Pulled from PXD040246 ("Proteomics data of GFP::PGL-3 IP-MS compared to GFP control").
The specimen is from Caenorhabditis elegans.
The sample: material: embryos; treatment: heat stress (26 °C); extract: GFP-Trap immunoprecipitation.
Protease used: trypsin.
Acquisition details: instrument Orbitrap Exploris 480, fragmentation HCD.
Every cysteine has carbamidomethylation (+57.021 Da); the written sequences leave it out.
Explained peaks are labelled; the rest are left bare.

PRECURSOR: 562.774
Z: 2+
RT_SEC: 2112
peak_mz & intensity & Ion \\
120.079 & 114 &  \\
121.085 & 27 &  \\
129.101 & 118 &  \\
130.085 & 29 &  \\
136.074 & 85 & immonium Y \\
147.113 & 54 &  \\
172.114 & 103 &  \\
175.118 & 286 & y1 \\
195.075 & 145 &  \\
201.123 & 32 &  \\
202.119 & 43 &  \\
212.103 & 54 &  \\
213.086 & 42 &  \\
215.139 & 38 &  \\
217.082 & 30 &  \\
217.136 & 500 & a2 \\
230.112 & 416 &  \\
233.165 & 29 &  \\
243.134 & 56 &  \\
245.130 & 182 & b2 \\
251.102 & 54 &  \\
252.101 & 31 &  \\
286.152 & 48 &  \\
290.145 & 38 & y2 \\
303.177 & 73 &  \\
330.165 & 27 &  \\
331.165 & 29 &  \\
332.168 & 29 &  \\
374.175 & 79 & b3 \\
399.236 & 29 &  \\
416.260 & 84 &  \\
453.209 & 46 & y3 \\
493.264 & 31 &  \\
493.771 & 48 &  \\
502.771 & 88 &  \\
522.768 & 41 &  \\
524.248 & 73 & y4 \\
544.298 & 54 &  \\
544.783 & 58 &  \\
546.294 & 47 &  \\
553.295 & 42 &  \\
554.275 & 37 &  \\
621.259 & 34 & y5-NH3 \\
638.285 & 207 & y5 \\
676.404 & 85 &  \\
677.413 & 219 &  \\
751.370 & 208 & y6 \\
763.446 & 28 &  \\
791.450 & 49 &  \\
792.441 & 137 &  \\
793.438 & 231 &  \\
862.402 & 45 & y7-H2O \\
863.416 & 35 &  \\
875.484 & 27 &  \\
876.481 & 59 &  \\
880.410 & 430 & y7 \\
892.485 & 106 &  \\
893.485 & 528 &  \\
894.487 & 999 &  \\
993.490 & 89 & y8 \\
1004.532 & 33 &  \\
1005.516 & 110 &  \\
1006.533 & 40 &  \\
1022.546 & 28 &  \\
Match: MLELNAYDR [99%]
Mods: none; Calculated mass: 1123.5332 Da; Source protein: Nsp1_C domain-containing protein (npp-11, O01576); Order not fixed by the main ion series: none